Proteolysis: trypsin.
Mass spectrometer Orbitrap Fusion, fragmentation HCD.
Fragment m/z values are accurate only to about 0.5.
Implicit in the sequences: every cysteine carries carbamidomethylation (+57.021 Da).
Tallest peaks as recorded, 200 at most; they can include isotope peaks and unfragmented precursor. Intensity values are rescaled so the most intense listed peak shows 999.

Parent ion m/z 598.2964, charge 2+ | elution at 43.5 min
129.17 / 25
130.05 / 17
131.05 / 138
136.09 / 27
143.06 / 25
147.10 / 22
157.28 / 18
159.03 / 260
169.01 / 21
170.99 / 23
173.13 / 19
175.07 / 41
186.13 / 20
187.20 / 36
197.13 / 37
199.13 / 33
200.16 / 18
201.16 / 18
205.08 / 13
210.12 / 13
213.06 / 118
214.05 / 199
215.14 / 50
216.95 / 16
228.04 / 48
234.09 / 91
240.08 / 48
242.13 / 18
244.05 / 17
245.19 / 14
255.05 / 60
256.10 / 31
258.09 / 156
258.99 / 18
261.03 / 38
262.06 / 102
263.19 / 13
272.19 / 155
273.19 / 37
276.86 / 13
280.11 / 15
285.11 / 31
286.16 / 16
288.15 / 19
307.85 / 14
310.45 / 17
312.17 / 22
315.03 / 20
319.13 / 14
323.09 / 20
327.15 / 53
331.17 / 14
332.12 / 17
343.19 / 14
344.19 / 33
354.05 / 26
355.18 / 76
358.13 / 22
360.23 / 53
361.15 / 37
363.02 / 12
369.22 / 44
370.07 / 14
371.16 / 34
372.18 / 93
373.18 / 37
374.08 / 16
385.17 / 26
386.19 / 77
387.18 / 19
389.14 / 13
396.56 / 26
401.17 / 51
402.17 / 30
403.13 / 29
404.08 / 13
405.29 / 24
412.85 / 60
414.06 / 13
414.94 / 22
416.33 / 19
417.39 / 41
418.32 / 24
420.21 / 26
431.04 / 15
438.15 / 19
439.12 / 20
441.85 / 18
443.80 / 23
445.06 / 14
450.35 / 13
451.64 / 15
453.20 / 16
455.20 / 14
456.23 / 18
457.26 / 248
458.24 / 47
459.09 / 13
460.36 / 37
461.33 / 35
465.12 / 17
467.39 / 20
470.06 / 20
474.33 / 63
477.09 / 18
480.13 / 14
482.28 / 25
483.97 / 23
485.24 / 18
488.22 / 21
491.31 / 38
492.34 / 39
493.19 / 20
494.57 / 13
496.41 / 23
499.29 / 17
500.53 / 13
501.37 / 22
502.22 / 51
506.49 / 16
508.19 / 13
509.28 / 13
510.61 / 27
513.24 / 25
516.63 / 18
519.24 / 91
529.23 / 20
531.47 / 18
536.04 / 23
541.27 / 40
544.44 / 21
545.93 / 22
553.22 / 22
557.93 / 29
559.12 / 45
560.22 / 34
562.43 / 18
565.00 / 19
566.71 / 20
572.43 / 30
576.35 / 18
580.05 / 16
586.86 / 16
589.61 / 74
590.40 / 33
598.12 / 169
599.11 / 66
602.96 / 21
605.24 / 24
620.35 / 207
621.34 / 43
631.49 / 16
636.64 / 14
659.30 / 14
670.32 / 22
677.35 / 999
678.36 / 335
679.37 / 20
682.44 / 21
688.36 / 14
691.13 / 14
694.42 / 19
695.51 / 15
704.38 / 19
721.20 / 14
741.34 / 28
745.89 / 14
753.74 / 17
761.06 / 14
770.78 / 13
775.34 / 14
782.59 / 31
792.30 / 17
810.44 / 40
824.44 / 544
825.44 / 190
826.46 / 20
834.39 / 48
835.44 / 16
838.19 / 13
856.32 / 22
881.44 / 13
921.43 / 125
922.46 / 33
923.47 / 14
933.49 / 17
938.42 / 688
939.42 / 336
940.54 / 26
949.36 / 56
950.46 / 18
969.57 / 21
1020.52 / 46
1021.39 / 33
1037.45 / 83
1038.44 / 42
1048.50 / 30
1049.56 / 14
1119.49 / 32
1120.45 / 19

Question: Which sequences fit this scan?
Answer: SAVNFGYANPR
Certainty: 0.99

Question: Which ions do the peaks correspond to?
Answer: 677.35 [y6], 938.42 [y8], 824.44 [y7], 939.42 [y8 iso1], 678.36 [y6 iso1], 159.03 [b2], 457.26 [y4], 620.35 [y5], 825.44 [y7 iso1], 258.09 [b3], 272.19 [y2], 131.05 [a2], 921.43 [y8-NH3], 372.18 [b4], 519.24 [b5], 1037.45 [y9], 386.19 [y3], 355.18 [b4-NH3], 502.22 [b5-NH3], 240.08 [b3-H2O], 458.24 [y4 iso1], 1020.52 [y9-NH3], 369.22 [y3-NH3], 621.34 [y5 iso1], 1038.44 [y9 iso1], 175.07 [y1], 810.44 [b8], 922.46 [y8-NH3 iso1], 344.19 [a4], 136.09 [imm(Y)], 387.18 [y3 iso1], 370.07 [y3-NH3 iso1]

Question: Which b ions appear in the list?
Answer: b2, b3, b4, b5 and b8.

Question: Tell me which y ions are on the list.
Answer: y1, y2, y3, y4, y5, y6, y7, y8 and y9.